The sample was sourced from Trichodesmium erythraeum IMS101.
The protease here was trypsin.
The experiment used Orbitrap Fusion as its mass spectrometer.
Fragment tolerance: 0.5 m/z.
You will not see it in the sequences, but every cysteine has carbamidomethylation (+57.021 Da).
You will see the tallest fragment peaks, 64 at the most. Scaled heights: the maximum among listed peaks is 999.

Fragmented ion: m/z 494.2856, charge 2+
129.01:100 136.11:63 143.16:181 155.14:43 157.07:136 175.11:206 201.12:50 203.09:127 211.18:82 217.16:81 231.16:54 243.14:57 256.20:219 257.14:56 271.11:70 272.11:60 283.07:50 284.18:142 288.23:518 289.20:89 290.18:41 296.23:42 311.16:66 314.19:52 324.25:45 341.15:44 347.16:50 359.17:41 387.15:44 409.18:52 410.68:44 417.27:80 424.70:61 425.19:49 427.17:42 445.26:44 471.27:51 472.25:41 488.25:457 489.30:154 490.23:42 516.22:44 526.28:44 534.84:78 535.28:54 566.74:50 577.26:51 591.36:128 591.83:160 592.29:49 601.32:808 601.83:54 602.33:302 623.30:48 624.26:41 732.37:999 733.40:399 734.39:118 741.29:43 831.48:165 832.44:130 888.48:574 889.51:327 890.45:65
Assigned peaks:
| m/z | ion |
|---|---|
| 129.01 | a2 |
| 157.07 | b2 |
| 175.11 | y1 |
| 256.20 | b3 |
| 271.11 | y2-NH3 |
| 288.23 | y2 |
| 359.17 | a4 |
| 387.15 | b4 |
| 417.27 | y3 |
| 471.27 | y4-NH3 |
| 488.25 | y4 |
| 489.30 | y4 isotope |
| 601.32 | y5 |
| 732.37 | y6 |
| 733.40 | y6 isotope |
| 831.48 | y7 |
| 888.48 | y8 |
| 889.51 | y8 isotope |
Rank 1: VGVMLAELR 99%
Elemental formula: C43H78N12O12S; Precursor mass error: -1.7 ppm; Explained intensity: 62%; Source protein: Mannose-1-phosphate guanylyltransferase (GDP) (Tery_1856, Q114G2); Species: Trichodesmium erythraeum; Stretches of unproven order: none